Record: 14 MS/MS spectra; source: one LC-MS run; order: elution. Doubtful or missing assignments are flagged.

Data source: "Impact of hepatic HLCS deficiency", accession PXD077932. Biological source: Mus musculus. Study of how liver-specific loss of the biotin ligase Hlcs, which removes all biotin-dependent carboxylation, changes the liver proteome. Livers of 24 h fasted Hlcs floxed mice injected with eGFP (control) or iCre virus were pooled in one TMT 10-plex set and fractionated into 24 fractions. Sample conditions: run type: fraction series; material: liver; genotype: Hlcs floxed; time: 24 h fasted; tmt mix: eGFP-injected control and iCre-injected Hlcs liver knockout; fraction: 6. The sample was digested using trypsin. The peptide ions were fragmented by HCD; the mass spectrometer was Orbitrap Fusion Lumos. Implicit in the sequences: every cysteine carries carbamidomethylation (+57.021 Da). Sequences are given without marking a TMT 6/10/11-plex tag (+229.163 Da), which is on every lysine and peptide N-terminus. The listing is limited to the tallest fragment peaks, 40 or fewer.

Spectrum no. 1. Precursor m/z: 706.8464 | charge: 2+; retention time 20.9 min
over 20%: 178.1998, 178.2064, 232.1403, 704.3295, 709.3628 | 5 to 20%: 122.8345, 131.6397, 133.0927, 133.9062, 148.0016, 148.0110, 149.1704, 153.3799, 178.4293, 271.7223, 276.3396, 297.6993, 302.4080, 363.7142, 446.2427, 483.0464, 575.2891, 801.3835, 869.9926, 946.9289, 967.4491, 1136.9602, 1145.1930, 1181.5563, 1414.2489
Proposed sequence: TDEEPPPADGR
Assignment confidence: 99%
Share of listed intensity explained: 36%
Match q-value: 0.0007
Protein's organism: Mus musculus
Order not fixed by the main ion series: T1-D2, P6-D9, G10-R11
Assigned peaks: y2 at 232.1403; b2 at 446.2427; b3 at 575.2891; b4 at 704.3295; y7 at 709.3628; b5 at 801.3835; y9 at 967.4491; b9 at 1181.5563

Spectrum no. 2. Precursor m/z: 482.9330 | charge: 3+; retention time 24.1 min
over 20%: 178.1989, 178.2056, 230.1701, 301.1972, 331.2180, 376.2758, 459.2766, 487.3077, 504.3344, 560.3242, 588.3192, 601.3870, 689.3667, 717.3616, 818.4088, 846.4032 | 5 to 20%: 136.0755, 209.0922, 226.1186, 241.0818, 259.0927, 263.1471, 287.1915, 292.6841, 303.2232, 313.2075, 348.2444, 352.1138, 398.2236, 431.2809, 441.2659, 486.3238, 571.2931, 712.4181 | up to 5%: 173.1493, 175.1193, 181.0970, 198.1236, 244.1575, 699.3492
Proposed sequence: TQEEEPQK
Assignment confidence: 99%
Share of listed intensity explained: 88%
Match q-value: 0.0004
Order not fixed by the main ion series: none
Assigned peaks: int. PQ-CO at 198.1236; int. PQ at 226.1186; intact tag at 230.1701; int. EE-H2O at 241.0818; y2-NH3^2 at 244.1575; int. EE at 259.0927; y3-NH3^2 at 292.6841; y3^2 at 301.1972; a1 at 303.2232; b1 at 331.2180; y1 at 376.2758; a2 at 431.2809; b2-H2O at 441.2659; b2 at 459.2766; y2-H2O at 486.3238; y2-NH3 at 487.3077; y2 at 504.3344; a3 at 560.3242; b3-NH3 at 571.2931; b3 at 588.3192; y3 at 601.3870; a4 at 689.3667; b4-H2O at 699.3492; y4-H2O at 712.4181; b4 at 717.3616; a5 at 818.4088; b5 at 846.4032

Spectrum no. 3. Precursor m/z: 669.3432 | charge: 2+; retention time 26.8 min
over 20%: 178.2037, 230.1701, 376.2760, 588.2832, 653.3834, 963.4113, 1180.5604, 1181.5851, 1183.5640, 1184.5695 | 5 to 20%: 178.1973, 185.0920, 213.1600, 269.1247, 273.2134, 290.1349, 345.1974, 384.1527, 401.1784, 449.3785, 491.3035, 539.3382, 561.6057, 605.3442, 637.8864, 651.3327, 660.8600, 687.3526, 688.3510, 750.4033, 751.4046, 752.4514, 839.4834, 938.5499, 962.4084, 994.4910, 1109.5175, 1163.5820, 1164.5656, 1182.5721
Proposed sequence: DQDVCDK
Assignment confidence: 99%
Share of listed intensity explained: 29%
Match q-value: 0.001
Protein's organism: Mus musculus
Order not fixed by the main ion series: Q2-D3
Assigned peaks: intact tag at 230.1701; b1 at 345.1974; y1 at 376.2760; y2 at 491.3035; b3 at 588.2832; y3 at 651.3327; b4 at 687.3526; y4 at 750.4033; b6 at 962.4084

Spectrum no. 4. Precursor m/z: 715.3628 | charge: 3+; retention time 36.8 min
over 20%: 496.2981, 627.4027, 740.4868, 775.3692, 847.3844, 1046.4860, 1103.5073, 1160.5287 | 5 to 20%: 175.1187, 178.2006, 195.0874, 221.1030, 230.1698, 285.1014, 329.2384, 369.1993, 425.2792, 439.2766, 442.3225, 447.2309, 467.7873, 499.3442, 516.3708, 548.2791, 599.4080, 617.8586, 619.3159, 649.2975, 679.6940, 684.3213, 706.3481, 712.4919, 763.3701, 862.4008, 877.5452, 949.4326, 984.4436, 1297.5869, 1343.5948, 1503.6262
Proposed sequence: unassigned

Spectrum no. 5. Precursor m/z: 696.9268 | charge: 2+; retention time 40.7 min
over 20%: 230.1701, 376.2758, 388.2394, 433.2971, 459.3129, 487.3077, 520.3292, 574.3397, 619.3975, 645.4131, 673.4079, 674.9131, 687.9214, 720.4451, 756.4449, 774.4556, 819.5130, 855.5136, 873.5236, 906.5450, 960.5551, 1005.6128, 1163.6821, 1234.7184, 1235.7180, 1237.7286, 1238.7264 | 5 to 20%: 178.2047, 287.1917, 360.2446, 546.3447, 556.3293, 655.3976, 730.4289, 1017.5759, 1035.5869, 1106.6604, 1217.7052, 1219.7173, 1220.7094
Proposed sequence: GTVSVTVSGK
Assignment confidence: 99%
Share of listed intensity explained: 71%
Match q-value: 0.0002
Protein's organism: Mus musculus
Order not fixed by the main ion series: none
Assigned peaks: intact tag at 230.1701; b1 at 287.1917; a2 at 360.2446; y1 at 376.2758; b2 at 388.2394; y2 at 433.2971; a3 at 459.3129; b3 at 487.3077; y3 at 520.3292; a4 at 546.3447; b4-H2O at 556.3293; b4 at 574.3397; y4 at 619.3975; a5 at 645.4131; b5-H2O at 655.3976; b5 at 673.4079; p-H2O^2 at 687.9214; y5 at 720.4451; b6-H2O at 756.4449; b6 at 774.4556; y6 at 819.5130; b7-H2O at 855.5136; b7 at 873.5236; y7 at 906.5450; b8 at 960.5551; y8 at 1005.6128; b9 at 1017.5759; y9 at 1106.6604

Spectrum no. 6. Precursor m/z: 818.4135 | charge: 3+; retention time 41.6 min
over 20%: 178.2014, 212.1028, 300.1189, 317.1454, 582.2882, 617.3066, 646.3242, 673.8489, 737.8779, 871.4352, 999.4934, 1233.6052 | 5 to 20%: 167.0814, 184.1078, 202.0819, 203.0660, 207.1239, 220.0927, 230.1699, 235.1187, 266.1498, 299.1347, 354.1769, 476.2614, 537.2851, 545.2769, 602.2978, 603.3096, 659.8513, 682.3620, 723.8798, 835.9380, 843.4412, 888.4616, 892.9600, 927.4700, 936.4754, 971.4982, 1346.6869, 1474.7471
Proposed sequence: GEETPQQPHLQPVNSPPAPNS
Assignment confidence: 99%
Share of listed intensity explained: 87%
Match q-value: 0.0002
Protein's organism: Mus musculus
Order not fixed by the main ion series: G1-E3, P5-Q6, P8-H9, P12-V13, P16-A18, N20-S21
Assigned peaks: int. PN-CO at 184.1078; y2-H2O at 202.0819; y2-NH3 at 203.0660; int. PH-CO at 207.1239; int. PN at 212.1028; y2 at 220.0927; intact tag at 230.1699; int. PH at 235.1187; int. PPA at 266.1498; y3-H2O at 299.1347; y3-NH3 at 300.1189; y3 at 317.1454; int. PQQ at 354.1769; int. QPHL at 476.2614; b3 at 545.2769; y6 at 582.2882; b9^2 at 617.3066; b4 at 646.3242; b10^2 at 673.8489; b11^2 at 737.8779; b13^2 at 835.9380; a6 at 843.4412; b6 at 871.4352; b14^2 at 892.9600; b15-H2O^2 at 927.4700; b15^2 at 936.4754; a7 at 971.4982; b7 at 999.4934; b9 at 1233.6052; b10 at 1346.6869; b11 at 1474.7471

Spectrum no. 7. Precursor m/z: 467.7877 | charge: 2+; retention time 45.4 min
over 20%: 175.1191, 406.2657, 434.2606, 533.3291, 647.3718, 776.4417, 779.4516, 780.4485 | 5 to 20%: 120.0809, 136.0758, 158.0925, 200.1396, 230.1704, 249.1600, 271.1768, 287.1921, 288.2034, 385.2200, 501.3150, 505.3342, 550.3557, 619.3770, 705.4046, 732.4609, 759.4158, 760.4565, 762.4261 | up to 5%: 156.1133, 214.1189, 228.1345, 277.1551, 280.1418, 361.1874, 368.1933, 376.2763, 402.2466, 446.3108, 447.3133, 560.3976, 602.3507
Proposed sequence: unassigned

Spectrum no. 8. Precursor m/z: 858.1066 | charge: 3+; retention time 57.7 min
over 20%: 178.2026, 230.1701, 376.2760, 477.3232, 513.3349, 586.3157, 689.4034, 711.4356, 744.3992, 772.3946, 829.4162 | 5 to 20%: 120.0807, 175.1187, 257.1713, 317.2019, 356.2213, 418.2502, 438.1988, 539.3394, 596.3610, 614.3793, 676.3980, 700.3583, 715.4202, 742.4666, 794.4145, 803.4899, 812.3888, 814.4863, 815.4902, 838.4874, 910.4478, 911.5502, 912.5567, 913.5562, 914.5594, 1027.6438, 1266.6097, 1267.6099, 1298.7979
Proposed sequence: GQGNWGPPGGEM[Oxidation]TFSIPTHK
Assignment confidence: 90%
Share of listed intensity explained: 60%
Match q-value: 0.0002
Protein's organism: Mus musculus
Order not fixed by the main ion series: G1-N4, P7-E11, M12-F14, S15-I16
Assigned peaks: immonium F at 120.0807; intact tag at 230.1701; y2^2 at 257.1713; y4^2 at 356.2213; y1 at 376.2760; int. PPGGE at 438.1988; y2 at 513.3349; b4 at 586.3157; y3 at 614.3793; y4 at 711.4356; a5 at 744.3992; b5 at 772.3946; b6-NH3 at 812.3888; b6 at 829.4162; y6 at 911.5502; y6+i at 912.5567; b11 at 1266.6097

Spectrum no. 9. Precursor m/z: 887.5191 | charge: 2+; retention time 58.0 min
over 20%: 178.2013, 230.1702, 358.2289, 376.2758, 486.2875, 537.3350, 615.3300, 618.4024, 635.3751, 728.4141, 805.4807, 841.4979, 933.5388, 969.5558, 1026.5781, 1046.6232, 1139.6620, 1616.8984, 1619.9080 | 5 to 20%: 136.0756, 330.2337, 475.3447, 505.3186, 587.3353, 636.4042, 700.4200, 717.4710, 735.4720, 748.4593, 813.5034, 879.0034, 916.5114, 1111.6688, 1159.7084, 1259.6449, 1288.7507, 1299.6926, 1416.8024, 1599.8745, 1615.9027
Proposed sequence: QQELIQGICVK
Assignment confidence: 99%
Share of listed intensity explained: 79%
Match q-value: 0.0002
Protein's organism: Mus musculus
Order not fixed by the main ion series: none
Assigned peaks: intact tag at 230.1702; a1 at 330.2337; b1 at 358.2289; y1 at 376.2758; y2 at 475.3447; b2 at 486.2875; a3 at 587.3353; b3 at 615.3300; y3 at 635.3751; a4 at 700.4200; b4 at 728.4141; y4 at 748.4593; y5 at 805.4807; a5 at 813.5034; b5 at 841.4979; p-NH3^2 at 879.0034; y6-NH3 at 916.5114; y6 at 933.5388; b6 at 969.5558; b7 at 1026.5781; y7 at 1046.6232; a8 at 1111.6688; b8 at 1139.6620; y8 at 1159.7084; y9 at 1288.7507; b9 at 1299.6926; y10 at 1416.8024

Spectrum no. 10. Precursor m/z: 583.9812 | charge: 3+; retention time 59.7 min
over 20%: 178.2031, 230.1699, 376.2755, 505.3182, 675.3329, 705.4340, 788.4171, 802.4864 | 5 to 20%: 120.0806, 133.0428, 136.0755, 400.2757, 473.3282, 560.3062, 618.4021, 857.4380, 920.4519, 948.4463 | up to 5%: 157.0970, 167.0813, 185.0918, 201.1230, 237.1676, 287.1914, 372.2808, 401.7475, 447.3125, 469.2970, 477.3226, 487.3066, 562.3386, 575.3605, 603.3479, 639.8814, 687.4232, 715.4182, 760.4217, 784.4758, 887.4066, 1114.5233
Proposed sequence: GLCDLCPSLEK
Assignment confidence: 99%
Share of listed intensity explained: 80%
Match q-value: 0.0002
Order not fixed by the main ion series: none
Assigned peaks: immonium C(cam) at 133.0428; int. PS-CO at 157.0970; int. PS-H2O at 167.0813; int. PS at 185.0918; int. SL at 201.1230; intact tag at 230.1699; b1 at 287.1914; a2 at 372.2808; y1 at 376.2755; b2 at 400.2757; y5^2 at 401.7475; y2-H2O at 487.3066; y2 at 505.3182; b3 at 560.3062; y3 at 618.4021; b4 at 675.3329; y4-H2O at 687.4232; y4 at 705.4340; a5 at 760.4217; y5-H2O at 784.4758; b5 at 788.4171; y5 at 802.4864; a6 at 920.4519; b6 at 948.4463; b8-H2O at 1114.5233

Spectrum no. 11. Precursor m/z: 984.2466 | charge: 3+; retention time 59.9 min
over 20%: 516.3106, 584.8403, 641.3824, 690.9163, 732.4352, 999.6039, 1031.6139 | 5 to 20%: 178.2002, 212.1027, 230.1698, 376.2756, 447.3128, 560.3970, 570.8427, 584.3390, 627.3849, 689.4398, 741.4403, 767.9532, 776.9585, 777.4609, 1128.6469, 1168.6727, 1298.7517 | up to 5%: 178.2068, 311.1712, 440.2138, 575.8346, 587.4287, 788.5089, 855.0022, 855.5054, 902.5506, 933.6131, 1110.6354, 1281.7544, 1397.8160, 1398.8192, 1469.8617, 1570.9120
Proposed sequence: no peptide assigned

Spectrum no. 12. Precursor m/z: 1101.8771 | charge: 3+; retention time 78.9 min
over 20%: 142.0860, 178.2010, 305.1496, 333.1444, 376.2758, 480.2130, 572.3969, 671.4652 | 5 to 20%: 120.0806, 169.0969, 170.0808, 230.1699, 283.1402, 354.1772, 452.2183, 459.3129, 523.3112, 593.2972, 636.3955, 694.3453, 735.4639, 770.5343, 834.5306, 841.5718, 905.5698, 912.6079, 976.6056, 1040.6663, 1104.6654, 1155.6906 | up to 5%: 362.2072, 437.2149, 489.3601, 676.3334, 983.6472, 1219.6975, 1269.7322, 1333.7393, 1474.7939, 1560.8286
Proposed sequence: not identified

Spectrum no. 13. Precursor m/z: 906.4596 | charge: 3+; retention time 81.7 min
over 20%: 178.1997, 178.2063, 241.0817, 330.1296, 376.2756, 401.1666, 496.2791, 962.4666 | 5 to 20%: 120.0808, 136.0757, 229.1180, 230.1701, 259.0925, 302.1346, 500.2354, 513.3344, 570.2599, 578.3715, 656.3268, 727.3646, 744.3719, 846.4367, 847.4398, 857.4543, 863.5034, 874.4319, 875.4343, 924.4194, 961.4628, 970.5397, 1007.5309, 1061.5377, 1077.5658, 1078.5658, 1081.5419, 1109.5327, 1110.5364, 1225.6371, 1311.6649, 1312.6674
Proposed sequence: EAQGEILYSALFLEWFSEEAR
Assignment confidence: 60%
Assigned peaks: immonium F at 120.0808; immonium Y at 136.0757; intact tag at 230.1701; b5 at 744.3719; b6 at 857.4543; y7 at 924.4194; b7 at 970.5397

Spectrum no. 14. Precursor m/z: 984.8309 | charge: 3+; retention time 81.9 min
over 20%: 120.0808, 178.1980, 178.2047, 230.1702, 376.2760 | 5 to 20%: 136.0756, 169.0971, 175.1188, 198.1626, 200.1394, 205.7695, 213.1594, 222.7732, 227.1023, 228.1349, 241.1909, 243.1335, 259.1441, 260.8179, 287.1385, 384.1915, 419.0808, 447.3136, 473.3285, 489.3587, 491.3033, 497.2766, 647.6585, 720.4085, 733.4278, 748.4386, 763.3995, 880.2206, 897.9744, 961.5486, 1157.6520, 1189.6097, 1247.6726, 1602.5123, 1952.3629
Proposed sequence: no confident match